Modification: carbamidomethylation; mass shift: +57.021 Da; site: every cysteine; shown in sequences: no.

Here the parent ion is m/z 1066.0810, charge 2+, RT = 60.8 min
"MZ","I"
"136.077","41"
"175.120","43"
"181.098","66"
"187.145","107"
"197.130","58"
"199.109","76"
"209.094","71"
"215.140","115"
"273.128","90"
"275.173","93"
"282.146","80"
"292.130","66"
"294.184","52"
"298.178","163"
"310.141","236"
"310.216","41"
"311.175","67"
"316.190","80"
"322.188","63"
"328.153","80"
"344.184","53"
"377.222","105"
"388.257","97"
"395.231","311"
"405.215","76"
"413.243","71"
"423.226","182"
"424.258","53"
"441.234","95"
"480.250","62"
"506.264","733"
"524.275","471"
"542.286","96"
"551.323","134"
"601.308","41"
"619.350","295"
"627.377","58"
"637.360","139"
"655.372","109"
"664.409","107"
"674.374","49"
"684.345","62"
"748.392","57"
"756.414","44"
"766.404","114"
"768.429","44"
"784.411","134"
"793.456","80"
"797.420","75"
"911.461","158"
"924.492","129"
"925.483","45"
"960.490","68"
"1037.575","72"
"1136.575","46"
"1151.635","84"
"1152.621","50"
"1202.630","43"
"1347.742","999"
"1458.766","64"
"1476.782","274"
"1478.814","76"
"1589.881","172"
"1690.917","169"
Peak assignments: y12 = 1347.742 | b5-H2O = 524.275 | y13 = 1476.782 | b3-H2O = 310.141 | b4-H2O = 423.226 | y14 = 1589.881 | y15 = 1690.917 | TLT-H2O internal = 298.178 | b6-H2O = 637.360 | y5 = 551.323 | b7 = 784.411 | y8 = 924.492 | TL internal = 215.140 | b7-H2O = 766.404 | b6 = 655.372 | TL-CO internal = 187.145 | y6 = 664.409 | y4 = 388.257 | b5 = 542.286 | b4 = 441.234 | y3 = 275.173 | y10 = 1151.635 | TLT internal = 316.190 | y7 = 793.456 | b3 = 328.153 | a2 = 199.109 | YLGA internal = 405.215 | y9 = 1037.575 | a4 = 413.243 | b2-H2O = 209.094 | PVN internal = 311.175 | y13-H2O = 1458.766 | PVNIME internal = 684.345 | PV internal = 197.130 | a6 = 627.377 | PVNI internal = 424.258 | TLE internal = 344.184 | y12^2 = 674.374 | a7 = 756.414 | Y immonium = 136.077
Best match: EPTLTLEPVNIMELYLGAK
ID confidence: 0.99
Close rivals: none
Calculated mass: 2130.1282 Da
Error: +9.0 ppm
Protein: Interleukin-36 receptor antagonist protein (IL36RN, Q9UBH0)
Residues: 75-93
Organism: Homo sapiens
Precursor neutral mass: 2130.147 Da
Stretches of unproven order: E1-T3, P8-V9, G17-K19

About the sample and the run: Taxonomy: Homo sapiens. The fragments were produced by HCD.